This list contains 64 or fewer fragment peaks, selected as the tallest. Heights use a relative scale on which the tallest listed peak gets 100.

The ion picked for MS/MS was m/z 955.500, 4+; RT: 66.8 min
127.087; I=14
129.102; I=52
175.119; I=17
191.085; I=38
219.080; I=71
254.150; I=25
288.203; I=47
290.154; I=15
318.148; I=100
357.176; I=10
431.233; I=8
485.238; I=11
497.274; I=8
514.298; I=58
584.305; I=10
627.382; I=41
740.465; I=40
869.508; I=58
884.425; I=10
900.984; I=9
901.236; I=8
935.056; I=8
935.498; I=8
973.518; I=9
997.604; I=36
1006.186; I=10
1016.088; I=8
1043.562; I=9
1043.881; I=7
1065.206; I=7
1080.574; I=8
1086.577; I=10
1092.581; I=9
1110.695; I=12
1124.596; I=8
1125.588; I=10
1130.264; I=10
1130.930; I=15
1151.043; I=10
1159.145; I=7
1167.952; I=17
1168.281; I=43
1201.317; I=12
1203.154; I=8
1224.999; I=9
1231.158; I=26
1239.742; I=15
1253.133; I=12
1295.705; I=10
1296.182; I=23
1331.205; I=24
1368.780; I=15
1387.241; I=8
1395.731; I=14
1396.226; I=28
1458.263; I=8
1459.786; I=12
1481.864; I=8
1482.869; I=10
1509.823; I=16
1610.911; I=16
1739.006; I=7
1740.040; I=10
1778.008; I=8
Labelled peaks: 175.119 = y1 | 288.203 = y2 | 514.298 = y4 | 627.382 = y5 | 740.465 = y6 | 869.508 = y7 | 997.604 = y8 | 1110.695 = y9 | 1239.742 = y10 | 1368.780 = y11 | 1481.864 = y12 | 1610.911 = y13 | 1739.006 = y14 | 1159.145 = y19++ | 1231.158 = y21++ | 1295.705 = y22++ | 1331.205 = y23++ | 1395.731 = y24++ | 1459.786 = y25++ | 973.518 = y25+++ | 1130.264 = y29+++ | 1167.952 = y30+++ | 900.984 = y31++++ | 219.080 = b2 | 318.148 = b3 | 431.233 = b4 | 497.274 = y4-NH3 | 254.150 = b3-CH4SO | 884.425 = b8-NH3 | 191.085 = a2 | 290.154 = a3 | 357.176 = internal-LNE | 485.238 = internal-LNEQ | 901.236 = y31++++ isotope | 1168.281 = y30+++ isotope | 1396.226 = y24++ isotope | 1482.869 = y12 isotope
Peptide: M(+15.99)AVLNEQVKEAEGSSAEYKKEIEELKELLPEIR
Certainty: almost certain, 99%
Modifications: oxidation on M1 | Monoisotopic mass: 3817.9659 Da | Explained intensity: 74% | From protein: Nuclear autoantigenic sperm protein (NASP, P49321) | Protein positions: 618-650 | Taxon: Homo sapiens | Neutral mass: 3817.971 Da

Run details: Source organism: Homo sapiens. Recorded for this sample: clinical group: histologically normal; time: fetal; material: ovary; extract: basic reversed-phase peptide fractionation; method: basic reversed-phase fractionation, LTQ Orbitrap Elite; fraction: 12. Digested with trypsin. The fragments were produced by HCD.